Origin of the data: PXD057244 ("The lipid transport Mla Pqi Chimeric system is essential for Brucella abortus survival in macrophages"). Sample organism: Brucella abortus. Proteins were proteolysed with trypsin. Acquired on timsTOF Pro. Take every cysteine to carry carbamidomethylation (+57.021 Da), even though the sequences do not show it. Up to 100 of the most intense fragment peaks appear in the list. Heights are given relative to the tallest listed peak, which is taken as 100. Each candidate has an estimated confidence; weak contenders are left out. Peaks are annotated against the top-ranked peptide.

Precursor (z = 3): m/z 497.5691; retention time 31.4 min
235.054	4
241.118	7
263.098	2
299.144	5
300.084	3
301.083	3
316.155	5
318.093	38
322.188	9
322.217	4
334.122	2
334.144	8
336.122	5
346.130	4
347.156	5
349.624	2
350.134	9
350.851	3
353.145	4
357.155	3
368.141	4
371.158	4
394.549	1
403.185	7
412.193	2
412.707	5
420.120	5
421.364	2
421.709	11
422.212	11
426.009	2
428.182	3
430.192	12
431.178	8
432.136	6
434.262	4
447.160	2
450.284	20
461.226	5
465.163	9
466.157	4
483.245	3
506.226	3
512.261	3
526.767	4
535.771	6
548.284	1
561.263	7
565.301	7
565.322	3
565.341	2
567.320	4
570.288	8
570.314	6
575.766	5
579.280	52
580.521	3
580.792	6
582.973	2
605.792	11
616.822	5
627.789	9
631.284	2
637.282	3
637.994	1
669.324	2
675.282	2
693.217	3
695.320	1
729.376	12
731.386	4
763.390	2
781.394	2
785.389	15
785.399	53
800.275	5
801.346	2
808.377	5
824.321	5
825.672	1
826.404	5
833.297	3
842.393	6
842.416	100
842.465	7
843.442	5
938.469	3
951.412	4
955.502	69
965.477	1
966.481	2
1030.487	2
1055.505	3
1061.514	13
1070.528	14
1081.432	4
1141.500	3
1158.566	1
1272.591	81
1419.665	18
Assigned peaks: {"322.188": "y2 +FR", "450.284": "y3 +K", "565.301": "y4 +D", "785.399": "y6 +GY", "842.416": "y7 +G", "421.709": "y7²⁺", "955.502": "y8 +L", "1070.528": "y9 +D", "535.771": "y9²⁺", "579.280": "y10²⁺ +S", "1272.591": "y11 +D", "1419.665": "y12 +F", "334.144": "b3 +AFD", "548.284": "y4-NH3", "412.707": "y7-H2O²⁺", "938.469": "y8-NH3", "526.767": "y9-H2O²⁺", "570.288": "y10-H2O²⁺", "627.789": "y11-H2O²⁺", "631.284": "b6-H2O", "300.084": "int DSD-H2O", "318.093": "int DSD", "336.122": "int GYD", "350.134": "int FDS", "431.178": "int DSDL", "465.163": "int FDSD", "422.212": "y7²⁺+i"}
Interpretation: AFDSDLGGYDKFR (prob. 0.99)
Modified residues: none
Monoisotopic mass: 1489.6838 Da
Backbone bonds with an ion: 10 of 12
Source protein: Superoxide dismutase (BruAb1_0588, Q57EG8)
Organism: Brucella abortus